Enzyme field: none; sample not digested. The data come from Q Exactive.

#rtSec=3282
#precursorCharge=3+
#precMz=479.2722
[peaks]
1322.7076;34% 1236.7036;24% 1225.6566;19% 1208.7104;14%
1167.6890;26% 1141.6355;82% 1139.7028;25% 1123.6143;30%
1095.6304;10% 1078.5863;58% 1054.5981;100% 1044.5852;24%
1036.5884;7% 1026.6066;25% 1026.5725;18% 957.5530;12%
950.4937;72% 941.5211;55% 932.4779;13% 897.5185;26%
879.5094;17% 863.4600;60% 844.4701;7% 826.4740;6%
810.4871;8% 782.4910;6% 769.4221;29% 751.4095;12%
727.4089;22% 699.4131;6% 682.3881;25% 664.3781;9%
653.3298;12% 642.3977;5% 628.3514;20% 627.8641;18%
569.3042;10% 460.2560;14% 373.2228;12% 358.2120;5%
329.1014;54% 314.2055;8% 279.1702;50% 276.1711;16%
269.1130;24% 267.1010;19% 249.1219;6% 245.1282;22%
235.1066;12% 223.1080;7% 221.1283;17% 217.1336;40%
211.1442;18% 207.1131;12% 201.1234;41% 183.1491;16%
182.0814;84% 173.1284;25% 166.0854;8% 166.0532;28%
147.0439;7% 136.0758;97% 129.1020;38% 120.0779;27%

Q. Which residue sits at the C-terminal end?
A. Y (tyrosine).

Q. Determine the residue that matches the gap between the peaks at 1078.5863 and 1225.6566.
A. Measured gap 147.0703 versus residue mass 147.0684: a match to phenylalanine (F).

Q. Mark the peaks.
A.
182.0814 y1 +Y
269.1130 y2 +S
653.3298 y5 +RDI
863.4600 y7 +PI
950.4937 y8 +S
1078.5863 y9 +K
1225.6566 y10 +F
1322.7076 y11 +P
211.1442 b2 +LP
358.2120 b3 +F
1054.5981 b9
1167.6890 b10 +I
627.8641 b11²⁺ +S
932.4779 y8-H2O
1036.5884 b9-H2O
1236.7036 b11-H2O
183.1491 a2
1026.6066 a9
173.1284 IS-CO internal
201.1234 IS internal
217.1336 PF-CO internal
245.1282 PF internal
276.1711 FK internal
373.2228 PFK internal
460.2560 PFKS internal
682.3881 PIRDIS internal
136.0758 Imm-Y

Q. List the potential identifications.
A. LPFKSPIRDISY
Est. probability: 0.99
Alternative assignments: none

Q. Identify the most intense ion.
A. m/z 1054.5981 is b9: the first 9 residues (LPFKSPIRD), charge 1+.

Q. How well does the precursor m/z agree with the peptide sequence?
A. The error is +5.3 ppm, given a calculated m/z of 479.2696.